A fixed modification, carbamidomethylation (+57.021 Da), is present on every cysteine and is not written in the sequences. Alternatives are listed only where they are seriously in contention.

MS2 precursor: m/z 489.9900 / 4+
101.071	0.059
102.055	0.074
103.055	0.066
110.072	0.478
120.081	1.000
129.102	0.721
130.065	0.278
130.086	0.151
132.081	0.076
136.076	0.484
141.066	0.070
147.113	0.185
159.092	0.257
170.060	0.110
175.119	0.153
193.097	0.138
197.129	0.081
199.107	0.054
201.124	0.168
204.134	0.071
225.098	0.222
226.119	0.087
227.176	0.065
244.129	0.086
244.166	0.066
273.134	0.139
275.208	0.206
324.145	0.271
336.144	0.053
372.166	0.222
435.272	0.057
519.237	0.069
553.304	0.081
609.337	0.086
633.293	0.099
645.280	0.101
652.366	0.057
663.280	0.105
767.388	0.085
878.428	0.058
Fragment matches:
147.11: y1 +K
275.21: y2 +K
553.30: y4 +YD
652.37: y5 +V
767.39: y6 +D
225.10: b2 +HS
372.17: b3 +F
519.24: b4 +F
663.28: b6 +SG
129.10: y1-H2O
130.09: y1-NH3
878.43: y7-NH3
645.28: b6-H2O
244.13: internal DK
101.07: immonium Q
110.07: immonium H
120.08: immonium F
136.08: immonium Y
159.09: immonium W
Proposed peptides:
- HSFFSGVNWQDVYDKK (confidence 0.90)
Mods: none
Theoretical neutral mass: 1955.9166 Da
Matched intensity: 67%
Bond coverage: 9 of 15
Protein match: RAC-gamma serine/threonine-protein kinase (AKT3, Q9Y243)
Taxon: Homo sapiens
Precursor neutral mass: 1955.931 Da
Stretches of unproven order: H1-S2, S5-G6, V7-Q10, Y13-D14

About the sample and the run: The sample was obtained from Homo sapiens. Recorded for this sample: material: primary fibroblasts; treatment: untreated control; extract: cytoplasmic fraction; method: LC-MS/MS data-dependent, Q Exactive, label-free. Protein cleavage by trypsin. The fragmentation method was HCD.